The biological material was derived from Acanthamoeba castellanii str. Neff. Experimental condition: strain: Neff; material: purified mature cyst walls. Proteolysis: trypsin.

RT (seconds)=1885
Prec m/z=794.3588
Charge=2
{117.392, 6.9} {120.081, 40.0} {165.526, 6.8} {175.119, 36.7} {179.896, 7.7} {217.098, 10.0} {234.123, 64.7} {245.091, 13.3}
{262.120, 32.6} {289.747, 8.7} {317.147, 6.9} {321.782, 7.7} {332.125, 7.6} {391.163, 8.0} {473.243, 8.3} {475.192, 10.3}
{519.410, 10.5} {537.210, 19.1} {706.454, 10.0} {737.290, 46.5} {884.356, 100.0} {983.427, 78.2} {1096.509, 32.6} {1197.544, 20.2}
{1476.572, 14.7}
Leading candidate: NFETLVFAEC(cam)SDR (prob. 99%)
Precursor mass error: -0.3 ppm
Intensity explained: 81%
Bond coverage: 8 of 12
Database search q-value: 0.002
Observed mass: 1586.703 Da
Peak labels: 175.119 y1, 537.210 y4, 737.290 y6, 884.356 y7, 983.427 y8, 1096.509 y9, 1197.544 y10, 262.120 b2, 391.163 b3, 245.091 b2-NH3, 234.123 a2, 120.081 immonium F